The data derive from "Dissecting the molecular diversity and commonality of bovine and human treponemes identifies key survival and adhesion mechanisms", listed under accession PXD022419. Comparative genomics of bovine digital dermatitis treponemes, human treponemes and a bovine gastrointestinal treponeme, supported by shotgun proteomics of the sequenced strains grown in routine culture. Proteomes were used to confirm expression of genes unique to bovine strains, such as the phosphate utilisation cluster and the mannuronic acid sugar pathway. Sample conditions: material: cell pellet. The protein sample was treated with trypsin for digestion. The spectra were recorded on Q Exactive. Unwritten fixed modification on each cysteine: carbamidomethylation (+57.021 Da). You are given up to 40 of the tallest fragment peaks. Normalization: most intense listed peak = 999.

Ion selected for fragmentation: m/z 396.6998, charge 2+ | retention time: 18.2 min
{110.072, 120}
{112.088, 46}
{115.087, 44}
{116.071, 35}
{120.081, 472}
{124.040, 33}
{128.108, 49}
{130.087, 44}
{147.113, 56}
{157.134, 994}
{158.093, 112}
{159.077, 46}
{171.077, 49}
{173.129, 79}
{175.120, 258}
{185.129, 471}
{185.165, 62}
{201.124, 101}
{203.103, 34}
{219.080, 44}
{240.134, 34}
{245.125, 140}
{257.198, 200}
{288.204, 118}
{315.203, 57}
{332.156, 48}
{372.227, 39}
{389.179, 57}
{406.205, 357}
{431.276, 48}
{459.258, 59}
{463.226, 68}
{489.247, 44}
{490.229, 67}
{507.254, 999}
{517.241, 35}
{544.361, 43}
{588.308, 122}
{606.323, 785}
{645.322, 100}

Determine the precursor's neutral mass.
The m/z less the proton mass (1.00728), all multiplied by 2, is 791.385 Da.

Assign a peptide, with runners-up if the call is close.
1) FGESGPAK, confident

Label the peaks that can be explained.
mz,ion
120.08,imm. F
130.09,y1-NH3+
147.11,y1+
201.12,y2-NH3+
315.20,y3+
372.23,y4+
459.26,y5+
588.31,y6+
645.32,y7+

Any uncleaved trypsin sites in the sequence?
No site was missed.

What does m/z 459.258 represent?
The annotation at m/z 459.258 is y5+, which stands for the last 5 residues (SGPAK), charge 1+.